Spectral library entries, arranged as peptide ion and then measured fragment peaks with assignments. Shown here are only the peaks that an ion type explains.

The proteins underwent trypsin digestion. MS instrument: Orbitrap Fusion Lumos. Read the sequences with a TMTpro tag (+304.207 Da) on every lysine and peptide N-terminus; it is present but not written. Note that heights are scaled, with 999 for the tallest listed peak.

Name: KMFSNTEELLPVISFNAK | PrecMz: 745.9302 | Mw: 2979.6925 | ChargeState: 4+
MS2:
- 120.081 [53] = immonium F
- 169.133 [85] = int PV-CO
- 197.128 [100] = int PV
- 201.123 [16] = int IS
- 207.113 [25] = int FS-CO
- 235.109 [11] = int FS
- 259.093 [11] = int EE
- 262.118 [15] = int FN
- 305.214 [17] = whole tag
- 310.212 [36] = int LPV
- 349.151 [13] = int FSN
- 369.265 [13] = b(1)²⁺
- 397.244 [28] = int PVIS
- 434.781 [21] = b(2)²⁺
- 451.320 [221] = y(1)
- 508.316 [43] = b(3)²⁺
- 522.357 [184] = y(2)
- 551.832 [32] = b(4)²⁺
- 590.355 [21] = y(8)²⁺
- 608.854 [78] = b(5)²⁺
- 619.373 [41] = y(3)-NH3
- 636.399 [229] = y(3)
- 650.373 [24] = b(6)-H2O²⁺
- 659.377 [101] = b(6)²⁺
- 723.898 [211] = b(7)²⁺
- 783.468 [90] = y(4)
- 788.419 [999] = b(8)²⁺
- 836.454 [35] = b(9)-NH3²⁺
- 844.961 [708] = b(9)²⁺
- 853.475 [42] = y(5)-NH3
- 870.499 [133] = y(5)
- 901.503 [299] = b(10)²⁺
- 966.558 [12] = y(6)-NH3
- 983.582 [41] = y(6)
- 999.564 [14] = b(12)²⁺
- 1162.676 [21] = y(8)-NH3
- 1179.702 [38] = y(8)
Match probability: 99%

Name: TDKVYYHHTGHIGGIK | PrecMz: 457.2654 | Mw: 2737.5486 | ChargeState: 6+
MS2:
- 110.071 [321] = immonium H
- 136.076 [229] = immonium Y
- 226.165 [83] = y(1)²⁺
- 275.125 [38] = int HH
- 296.136 [42] = int HTG
- 301.130 [75] = int YH
- 305.214 [603] = whole tag
- 378.268 [48] = a(1)
- 406.262 [166] = b(1)
- 451.320 [999] = y(1)
- 477.299 [853] = b(3)²⁺
- 521.288 [264] = b(2)
- 526.833 [223] = b(4)²⁺
- 562.972 [63] = y(12)³⁺
- 612.360 [116] = y(9)²⁺
- 650.013 [131] = b(11)³⁺
- 678.447 [244] = y(4)
- 689.897 [142] = b(6)²⁺
- 758.428 [123] = b(7)²⁺
- 791.533 [38] = y(5)
- 826.955 [33] = b(8)²⁺
Match probability: 98%

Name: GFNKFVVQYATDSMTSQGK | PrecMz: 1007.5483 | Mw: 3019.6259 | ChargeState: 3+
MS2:
- 363.165 [106] = int QYA
- 451.318 [298] = y(1)
- 508.340 [449] = y(2)
- 601.858 [269] = b(5)²⁺
- 636.399 [149] = y(3)
- 651.396 [781] = b(6)²⁺
- 700.926 [512] = b(7)²⁺
- 723.431 [402] = y(4)
- 764.959 [999] = b(8)²⁺
- 824.471 [513] = y(5)
- 846.491 [431] = b(9)²⁺
- 882.009 [326] = b(10)²⁺
- 932.532 [157] = b(11)²⁺
- 955.517 [186] = y(6)
- 990.041 [227] = b(12)²⁺
- 1001.869 [141] = precursor-NH3³⁺
- 1033.563 [240] = b(13)²⁺
- 1042.550 [257] = y(7)
- 1149.612 [121] = b(15)²⁺
- 1157.576 [206] = y(8)
- 1258.621 [141] = y(9)
Match probability: 99%

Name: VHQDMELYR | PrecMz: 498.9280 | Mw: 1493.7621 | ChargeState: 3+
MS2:
- 110.071 [533] = immonium H
- 175.119 [163] = y(1)
- 244.093 [33] = int QD
- 261.090 [54] = int ME
- 266.124 [45] = int HQ
- 271.175 [144] = b(2)²⁺
- 305.214 [129] = whole tag
- 321.155 [116] = y(2)-NH3
- 335.205 [122] = b(3)²⁺
- 338.182 [113] = y(2)
- 376.116 [70] = int DME
- 376.288 [327] = a(1)
- 384.203 [79] = b(4)-NH3²⁺
- 392.717 [466] = b(4)²⁺
- 404.283 [999] = b(1)
- 434.237 [41] = y(3)-NH3
- 451.265 [234] = y(3)
- 458.239 [55] = b(5)²⁺
- 468.715 [102] = y(7)-H2O²⁺
- 493.252 [123] = precursor-NH3³⁺
- 513.347 [128] = a(2)
- 514.244 [53] = b(6)-NH3²⁺
- 522.759 [95] = b(6)²⁺
- 541.342 [339] = b(2)
- 546.249 [144] = y(8)²⁺
- 562.298 [78] = y(4)-H2O
- 580.308 [236] = y(4)
- 694.323 [14] = y(5)-NH3
- 711.348 [420] = y(5)
- 808.368 [23] = y(6)-H2O
- 809.349 [23] = y(6)-NH3
- 826.375 [533] = y(6)
- 936.423 [58] = y(7)-H2O
- 937.407 [162] = y(7)-NH3
- 954.433 [301] = y(7)
- 1074.463 [12] = y(8)-NH3
- 1091.494 [112] = y(8)
Match probability: 99%